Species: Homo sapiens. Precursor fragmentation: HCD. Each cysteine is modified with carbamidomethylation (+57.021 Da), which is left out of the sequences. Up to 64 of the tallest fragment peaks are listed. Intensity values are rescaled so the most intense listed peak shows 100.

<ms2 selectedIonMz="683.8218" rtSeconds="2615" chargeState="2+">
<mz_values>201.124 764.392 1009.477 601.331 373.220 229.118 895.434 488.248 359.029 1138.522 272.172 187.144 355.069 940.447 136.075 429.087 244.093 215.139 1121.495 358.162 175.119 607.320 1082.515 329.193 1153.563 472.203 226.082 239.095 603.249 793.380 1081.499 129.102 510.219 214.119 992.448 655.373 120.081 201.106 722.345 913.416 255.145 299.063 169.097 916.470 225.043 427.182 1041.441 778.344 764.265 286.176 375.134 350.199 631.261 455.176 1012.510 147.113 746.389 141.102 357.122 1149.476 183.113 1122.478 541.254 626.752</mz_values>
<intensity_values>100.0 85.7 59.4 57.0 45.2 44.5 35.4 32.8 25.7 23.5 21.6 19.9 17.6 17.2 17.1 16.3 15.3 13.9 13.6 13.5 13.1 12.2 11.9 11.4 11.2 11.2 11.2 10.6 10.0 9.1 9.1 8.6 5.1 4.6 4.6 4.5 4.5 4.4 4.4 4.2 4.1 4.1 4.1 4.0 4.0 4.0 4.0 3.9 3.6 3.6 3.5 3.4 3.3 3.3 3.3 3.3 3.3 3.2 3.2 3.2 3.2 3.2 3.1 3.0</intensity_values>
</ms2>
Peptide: DLENMYLDTPR (very high)
Chemical formula: C58H91N15O21S
Calculated monoisotopic mass: 1365.6235 Da
Mass error: +4.1 ppm
Protein match: Platelet-derived growth factor D (PDGFD, Q9GZP0)
Residues: 235-245
Neutral mass: 1365.629 Da
Residues the ladder does not order: D1-L2
Annotation:
| m/z | ion |
|---|---|
| 175.12 | y1 +R |
| 272.17 | y2 +P |
| 373.22 | y3 +T |
| 488.25 | y4 +D |
| 601.33 | y5 +L |
| 764.39 | y6 +Y |
| 895.43 | y7 +M |
| 1009.48 | y8 +N |
| 1138.52 | y9 +E |
| 229.12 | b2 +DL |
| 358.16 | b3 +E |
| 472.20 | b4 +N |
| 603.25 | b5 +M |
| 255.15 | y2-NH3 |
| 746.39 | y6-H2O |
| 992.45 | y8-NH3 |
| 1121.50 | y9-NH3 |
| 455.18 | b4-NH3 |
| 201.12 | a2 |
| 226.08 | int EN-H2O |
| 244.09 | int EN |
| 357.12 | int ENM-H2O |
| 375.13 | int ENM |
| 136.08 | Y immonium |